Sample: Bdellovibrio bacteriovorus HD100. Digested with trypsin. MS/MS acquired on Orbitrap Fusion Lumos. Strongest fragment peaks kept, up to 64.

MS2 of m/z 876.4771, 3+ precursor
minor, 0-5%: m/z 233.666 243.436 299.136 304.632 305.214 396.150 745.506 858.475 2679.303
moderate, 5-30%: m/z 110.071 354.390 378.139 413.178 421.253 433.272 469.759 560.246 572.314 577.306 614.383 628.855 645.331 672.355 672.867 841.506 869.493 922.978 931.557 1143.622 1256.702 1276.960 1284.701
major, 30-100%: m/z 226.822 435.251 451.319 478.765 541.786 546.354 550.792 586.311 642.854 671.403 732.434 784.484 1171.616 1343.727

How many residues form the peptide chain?
Length: 19 residues.

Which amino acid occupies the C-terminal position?
Residue: lysine (K).

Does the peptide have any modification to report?
Yes, this peptide has a TMTpro tag on the N-terminus and a TMTpro tag on K19.

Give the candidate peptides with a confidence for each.
[TMTpro]-QIWHSSGAIPGGSNFIGYK[TMTpro], secure, 99%

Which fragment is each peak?
110.071 imm(H), 299.136 internal PGGS, 305.214 cleaved tag, 413.178 internal PGGSN, 433.272 b1, 435.251 b4^2, 451.319 y1, 469.759 b5-18^2, 478.765 b5^2, 541.786 b7-18^2, 546.354 b2, 550.792 b7^2, 560.246 internal PGGSNF, 577.306 b8-18^2, 586.311 b8^2, 614.383 y2, 642.854 b9^2, 671.403 y3, 732.434 b3, 784.484 y4, 869.493 b4, 931.557 y5, 1143.622 a8, 1171.616 b8, 1256.702 a9, 1284.701 b9, 1343.727 y10

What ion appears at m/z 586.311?
The peak at m/z 586.311 belongs to b8^2, i.e. the first 8 residues (QIWHSSGA), charge 2+.

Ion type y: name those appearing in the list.
y1, y2, y3, y4, y5 and y10.